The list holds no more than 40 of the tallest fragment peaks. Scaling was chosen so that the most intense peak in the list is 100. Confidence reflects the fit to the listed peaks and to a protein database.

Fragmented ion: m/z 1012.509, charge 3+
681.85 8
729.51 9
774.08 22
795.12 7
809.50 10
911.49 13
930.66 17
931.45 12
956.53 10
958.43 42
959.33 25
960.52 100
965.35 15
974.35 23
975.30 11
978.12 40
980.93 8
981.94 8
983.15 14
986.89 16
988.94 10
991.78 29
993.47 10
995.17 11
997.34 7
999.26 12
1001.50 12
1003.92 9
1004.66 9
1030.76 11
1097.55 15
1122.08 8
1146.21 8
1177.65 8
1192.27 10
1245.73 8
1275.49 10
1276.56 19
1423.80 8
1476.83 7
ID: (+229.16)-YTLSPENLQSLAAQNSMPENMALQR, probability 0.60
Neutral mass: 3034.505 Da
Peak annotations:
681.85 8 unassigned
729.51 9 unassigned
774.08 22 b12++
795.12 7 unassigned
809.50 10 b13++
911.49 13 unassigned
930.66 17 b15++
931.45 12 unassigned
956.53 10 unassigned
958.43 42 y8
959.33 25 y8 13C
960.52 100 unassigned
965.35 15 unassigned
974.35 23 b16++
975.30 11 unassigned
978.12 40 unassigned
980.93 8 unassigned
981.94 8 unassigned
983.15 14 unassigned
986.89 16 unassigned
988.94 10 unassigned
991.78 29 unassigned
993.47 10 unassigned
995.17 11 unassigned
997.34 7 unassigned
999.26 12 unassigned
1001.50 12 y18++
1003.92 9 unassigned
1004.66 9 unassigned
1030.76 11 b17-H2O++
1097.55 15 unassigned
1122.08 8 unassigned
1146.21 8 unassigned
1177.65 8 unassigned
1192.27 10 unassigned
1245.73 8 unassigned
1275.49 10 b9 or b21++
1276.56 19 unassigned
1423.80 8 unassigned
1476.83 7 unassigned

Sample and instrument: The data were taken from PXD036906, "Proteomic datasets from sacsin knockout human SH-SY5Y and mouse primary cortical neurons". The sample material stems from Mus musculus. The proteins were cleaved with trypsin. Precursor fragmentation: CID. Fragments were measured at unit resolution, so match them within 0.5 m/z.